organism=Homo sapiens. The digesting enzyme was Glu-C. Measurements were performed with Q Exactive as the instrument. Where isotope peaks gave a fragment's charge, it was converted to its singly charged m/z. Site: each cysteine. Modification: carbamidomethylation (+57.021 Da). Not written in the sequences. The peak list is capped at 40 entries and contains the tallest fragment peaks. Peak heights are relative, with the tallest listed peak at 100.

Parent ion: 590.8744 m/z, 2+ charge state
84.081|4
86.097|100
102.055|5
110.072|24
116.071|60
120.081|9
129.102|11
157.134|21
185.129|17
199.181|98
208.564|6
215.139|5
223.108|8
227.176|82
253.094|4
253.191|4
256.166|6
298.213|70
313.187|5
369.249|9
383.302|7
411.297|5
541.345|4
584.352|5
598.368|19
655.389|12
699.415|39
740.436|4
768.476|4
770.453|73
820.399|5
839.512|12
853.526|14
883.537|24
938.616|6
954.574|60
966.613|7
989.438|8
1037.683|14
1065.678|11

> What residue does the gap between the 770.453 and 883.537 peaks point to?
Gap of 113.084 observed, consistent with residue mass 113.084 for leucine or isoleucine (L/I).

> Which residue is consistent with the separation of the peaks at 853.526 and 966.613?
For a gap of 113.087, the match is leucine or isoleucine (L/I), with residue mass 113.084.

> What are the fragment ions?
116.07 y(1)+ +P, 215.14 y(2)+ +V, 541.35 y(5)+ +GRI, 598.37 y(6)+ +G, 699.42 y(7)+ +T, 770.45 y(8)+ +A, 883.54 y(9)+ +I, 954.57 y(10)+ +A, 227.18 b(2)+ +LI, 298.21 b(3)+ +A, 411.30 b(4)+ +I, 853.53 b(9)+, 966.61 b(10)+ +I, 1065.68 b(11)+ +V, 199.18 a(2)+, 383.30 a(4)+, 938.62 a(10)+, 1037.68 a(11)+, 157.13 internal IA-CO, 185.13 internal IA, 256.17 internal AIA, 369.25 internal IAIA, 86.10 imm L/I

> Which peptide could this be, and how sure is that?
* LIAIATGGRIVP | firm